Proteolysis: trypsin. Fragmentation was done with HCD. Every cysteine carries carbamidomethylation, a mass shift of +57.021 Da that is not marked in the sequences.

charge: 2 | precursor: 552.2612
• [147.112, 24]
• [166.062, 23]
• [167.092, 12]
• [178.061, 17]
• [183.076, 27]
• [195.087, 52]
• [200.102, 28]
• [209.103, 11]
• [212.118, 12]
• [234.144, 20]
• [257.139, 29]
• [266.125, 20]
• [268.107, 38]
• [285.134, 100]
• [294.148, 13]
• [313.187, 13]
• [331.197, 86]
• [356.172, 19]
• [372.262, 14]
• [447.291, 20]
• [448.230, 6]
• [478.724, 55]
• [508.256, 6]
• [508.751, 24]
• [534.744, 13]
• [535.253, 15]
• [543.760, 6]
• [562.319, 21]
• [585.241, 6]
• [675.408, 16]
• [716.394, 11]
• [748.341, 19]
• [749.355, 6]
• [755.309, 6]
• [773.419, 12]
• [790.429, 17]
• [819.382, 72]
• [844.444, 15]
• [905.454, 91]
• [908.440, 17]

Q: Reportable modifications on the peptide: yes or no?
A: No, none to report.

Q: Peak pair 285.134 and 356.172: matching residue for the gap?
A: They sit 71.038 apart, and that matches alanine (A) (residue mass 71.037).

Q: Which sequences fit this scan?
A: FHADNSTPSK
Estimated probability: 99%

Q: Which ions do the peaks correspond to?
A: [(147.112, "y1"), (234.144, "y2"), (331.197, "y3"), (748.341, "y7"), (819.382, "y8"), (478.724, "y9(2+)"), (285.134, "b2"), (356.172, "b3"), (585.241, "b5"), (313.187, "y3-H2O"), (755.309, "b7-H2O"), (257.139, "a2"), (209.103, "internal HA")]
Further peaks fit a co-eluting peptide: AQDDLDTAKK/2 at m/z 552.78, with b2 200.102, y4 447.291, y5 562.319, y7 790.429, y8 905.454